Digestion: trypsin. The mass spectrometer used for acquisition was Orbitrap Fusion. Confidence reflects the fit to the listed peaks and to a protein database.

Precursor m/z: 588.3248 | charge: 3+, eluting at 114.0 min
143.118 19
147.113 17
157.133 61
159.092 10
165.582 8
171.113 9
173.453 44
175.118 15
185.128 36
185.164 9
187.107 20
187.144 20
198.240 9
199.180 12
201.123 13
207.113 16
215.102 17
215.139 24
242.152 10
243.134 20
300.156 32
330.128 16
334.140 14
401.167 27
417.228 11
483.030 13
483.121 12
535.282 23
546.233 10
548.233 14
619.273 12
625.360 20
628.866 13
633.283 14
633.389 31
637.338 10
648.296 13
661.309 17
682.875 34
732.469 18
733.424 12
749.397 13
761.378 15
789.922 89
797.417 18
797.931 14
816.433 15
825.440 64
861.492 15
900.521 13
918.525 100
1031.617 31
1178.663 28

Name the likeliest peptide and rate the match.
LADVDAFLGEVGTTVKK
Confidence: almost certain

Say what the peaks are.
y(1)+ 147.113
y(6)+ 633.389
y(9)+ 918.525
y(10)+ 1031.617
y(12)++ 625.360
y(13)++ 682.875
y(15)++ 789.922
y(16)++ 825.440
b(2)+ 185.128
b(3)+ 300.156
y(9)-H2O+ 900.521
y(16)-H2O++ 816.433
a(2)+ 157.133
internal LG-CO 143.118
internal LG 171.113
internal DV-CO 187.107
internal TV 201.123
internal DV 215.102
internal DVD 330.128
internal DAF 334.140
internal ADVD 401.167

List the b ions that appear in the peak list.
b2 and b3.

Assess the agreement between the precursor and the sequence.
Theoretical m/z 588.3244; mass error +0.7 ppm.

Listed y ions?
y1, y6, y9, y10, y12, y13, y15 and y16.

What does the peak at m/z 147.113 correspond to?
m/z 147.113 is labelled y(1)+, which refers to the last residue (K), charge 1+.